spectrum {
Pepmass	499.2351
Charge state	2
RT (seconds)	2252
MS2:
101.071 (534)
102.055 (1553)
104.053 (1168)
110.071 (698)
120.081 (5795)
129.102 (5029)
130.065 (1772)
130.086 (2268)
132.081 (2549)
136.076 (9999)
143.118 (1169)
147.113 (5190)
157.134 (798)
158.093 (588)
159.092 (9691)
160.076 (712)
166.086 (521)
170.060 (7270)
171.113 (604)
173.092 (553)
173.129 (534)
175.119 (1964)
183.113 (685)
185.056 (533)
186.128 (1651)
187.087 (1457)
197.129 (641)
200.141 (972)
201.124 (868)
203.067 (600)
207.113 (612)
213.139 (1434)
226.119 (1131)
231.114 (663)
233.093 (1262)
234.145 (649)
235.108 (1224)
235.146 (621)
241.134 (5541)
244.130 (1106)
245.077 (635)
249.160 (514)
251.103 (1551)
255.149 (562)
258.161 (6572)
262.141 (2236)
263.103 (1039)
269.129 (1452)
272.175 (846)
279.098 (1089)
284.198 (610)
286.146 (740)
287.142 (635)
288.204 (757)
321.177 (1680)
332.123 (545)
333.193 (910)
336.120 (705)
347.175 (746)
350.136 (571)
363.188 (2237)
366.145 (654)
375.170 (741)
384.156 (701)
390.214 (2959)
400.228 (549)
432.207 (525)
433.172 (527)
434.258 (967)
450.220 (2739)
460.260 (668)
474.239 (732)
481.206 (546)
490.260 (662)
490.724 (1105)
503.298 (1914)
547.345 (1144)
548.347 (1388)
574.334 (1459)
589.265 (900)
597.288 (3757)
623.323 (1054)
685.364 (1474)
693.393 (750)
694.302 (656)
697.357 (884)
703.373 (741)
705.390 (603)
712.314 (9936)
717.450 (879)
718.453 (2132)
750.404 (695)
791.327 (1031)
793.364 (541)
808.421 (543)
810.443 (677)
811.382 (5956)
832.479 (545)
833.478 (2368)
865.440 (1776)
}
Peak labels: y1 +K (147.113); y2 +D (262.141); y3 +T (363.188); y4 +S (450.220); y5 +F (597.288); y6 +D (712.314); y7 +V (811.382); y1-H2O (129.102); y1-NH3 (130.086); y2-H2O (244.130); y4-H2O (432.207); y6-H2O (694.302); a2 (258.161); precursor-NH3^2 (490.724); int. DFS-H2O (332.123); int. DFS (350.136); imm. F (120.081); imm. W (159.092)
Best candidate: WVDFSTDK (99%)
Mods: none | Error: +0.4 ppm | Share of listed intensity explained: 39% | Neutral mass: 996.456 Da | Residues the ladder does not order: none

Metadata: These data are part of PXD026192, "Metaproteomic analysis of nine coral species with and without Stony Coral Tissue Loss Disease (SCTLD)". The sample: organism: Meandrina meandrites; material: coral nubbin (tissue with skeleton). The sample was digested using trypsin. Instrument used: Orbitrap Fusion Lumos.